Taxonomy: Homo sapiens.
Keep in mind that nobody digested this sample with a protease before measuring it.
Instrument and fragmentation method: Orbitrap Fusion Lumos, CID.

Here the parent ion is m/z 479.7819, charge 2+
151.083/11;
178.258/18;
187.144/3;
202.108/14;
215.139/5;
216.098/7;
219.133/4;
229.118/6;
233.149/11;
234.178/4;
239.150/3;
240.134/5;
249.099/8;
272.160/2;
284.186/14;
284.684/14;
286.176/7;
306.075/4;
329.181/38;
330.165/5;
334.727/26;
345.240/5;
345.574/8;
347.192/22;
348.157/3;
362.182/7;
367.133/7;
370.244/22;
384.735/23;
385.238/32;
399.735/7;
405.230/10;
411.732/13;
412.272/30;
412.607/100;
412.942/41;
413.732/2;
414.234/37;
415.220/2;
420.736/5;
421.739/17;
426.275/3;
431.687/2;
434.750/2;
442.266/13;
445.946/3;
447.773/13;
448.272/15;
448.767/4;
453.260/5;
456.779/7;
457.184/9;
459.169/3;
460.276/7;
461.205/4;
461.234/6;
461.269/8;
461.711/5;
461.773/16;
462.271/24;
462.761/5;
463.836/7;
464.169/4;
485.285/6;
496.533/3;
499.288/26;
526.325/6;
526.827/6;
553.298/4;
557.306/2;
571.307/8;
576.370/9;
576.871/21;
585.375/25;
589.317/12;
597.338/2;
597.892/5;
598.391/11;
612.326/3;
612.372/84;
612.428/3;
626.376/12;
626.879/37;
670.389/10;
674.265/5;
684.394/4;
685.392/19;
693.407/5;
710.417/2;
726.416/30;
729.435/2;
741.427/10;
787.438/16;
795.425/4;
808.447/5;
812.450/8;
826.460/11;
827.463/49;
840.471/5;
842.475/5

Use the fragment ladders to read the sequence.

The neutral mass is 957.549 Da for the 2+ precursor at m/z 479.7819.

y series | from C-terminus | start H2O + H+ (19.018):
y2 233.149: +214.131 = tentatively L/I + T, order unknown
y3 347.192: +114.043 = N
y4 460.276: +113.084 = L/I
y5 589.317: +129.041 = E
Delta (MH+ - last y): 369.24 = residues left unassigned

Starting from a proton (1.007), the b series reads from the N-terminus:
b ion 370.244: +369.237 = residues left unassigned
b ion 499.288: +129.044 = E
b ion 612.372: +113.084 = L/I
b ion 726.416: +114.044 = N
b ion 827.463: +101.047 = T
The last b ion falls 113.08 short of MH+ minus water, which corresponds to L/I

That gives <gap 369.237>ELNTL; these steps do not settle the rest. Any L could be I.

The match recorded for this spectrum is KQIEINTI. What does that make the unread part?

369.237: KQI, 369.238 by calculation
Whole peptide: calculated 957.549 Da, measured 957.549.

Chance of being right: 0.99
Fragment annotation:
- y2, 233.149
- y3, 347.192
- y4, 460.276
- y5, 589.317
- b3, 370.244
- b4, 499.288
- b5, 612.372
- b6, 726.416
- b7, 827.463
- b7^2, 414.234
- y2-H2O, 215.139
- y3-H2O, 329.181
- y3-NH3, 330.165
- y4-H2O, 442.266
- y5-H2O, 571.307
- y6-H2O, 684.394
- y7-H2O, 812.450
- b2-H2O, 239.150
- b2-NH3, 240.134
- b7-H2O^2, 405.230